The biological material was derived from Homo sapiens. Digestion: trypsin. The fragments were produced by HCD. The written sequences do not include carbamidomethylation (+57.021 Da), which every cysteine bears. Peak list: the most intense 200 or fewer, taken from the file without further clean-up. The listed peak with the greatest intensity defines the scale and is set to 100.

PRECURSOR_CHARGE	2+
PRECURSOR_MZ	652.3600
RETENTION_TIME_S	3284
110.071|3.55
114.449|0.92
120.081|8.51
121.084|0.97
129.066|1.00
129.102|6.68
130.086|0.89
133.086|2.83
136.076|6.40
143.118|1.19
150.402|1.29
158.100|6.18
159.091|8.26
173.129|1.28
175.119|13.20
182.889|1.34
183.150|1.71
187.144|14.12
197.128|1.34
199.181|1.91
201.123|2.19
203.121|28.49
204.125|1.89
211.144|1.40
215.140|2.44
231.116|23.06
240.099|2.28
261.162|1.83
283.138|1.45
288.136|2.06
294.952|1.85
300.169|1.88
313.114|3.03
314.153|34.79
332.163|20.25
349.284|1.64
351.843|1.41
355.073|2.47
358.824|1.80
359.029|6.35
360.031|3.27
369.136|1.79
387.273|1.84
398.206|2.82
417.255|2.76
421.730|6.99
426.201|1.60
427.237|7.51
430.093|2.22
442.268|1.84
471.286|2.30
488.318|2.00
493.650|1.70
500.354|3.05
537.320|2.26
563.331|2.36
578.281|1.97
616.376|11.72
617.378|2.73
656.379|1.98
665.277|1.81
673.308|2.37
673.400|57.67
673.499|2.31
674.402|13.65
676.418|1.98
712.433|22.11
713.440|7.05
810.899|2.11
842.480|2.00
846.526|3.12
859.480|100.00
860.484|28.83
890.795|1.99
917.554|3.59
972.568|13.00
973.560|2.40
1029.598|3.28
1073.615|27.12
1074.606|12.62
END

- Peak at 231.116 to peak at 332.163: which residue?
  The match is threonine (T): gap 101.047, residue mass 101.048.

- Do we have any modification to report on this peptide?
  Nope.

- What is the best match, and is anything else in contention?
  - MVTIWGGASLLR [strong]

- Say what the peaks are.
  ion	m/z
y1	175.119
y4	488.318
y6	616.376
y7	673.400
y8	859.480
y9	972.568
y10	1073.615
y10++	537.320
b2	231.116
b3	332.163
y4-NH3	471.286
y7-NH3	656.379
y8-NH3++	421.730
b3-H2O	314.153
b4-H2O	427.237
a2	203.121
int(GA)	129.066
int(VT-CO)	173.129
int(TI-CO)	187.144
int(TI-H2O)	197.128
int(VT)	201.123
int(TI)	215.140
int(IW)	300.169
imm(W)	159.091
a2 isotope	204.125
y6 isotope	617.378
y7 isotope	674.402
y8 isotope	860.484

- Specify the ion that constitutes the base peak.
  That's y8 at m/z 859.480, in other words the last 8 residues (WGGASLLR), charge 1+.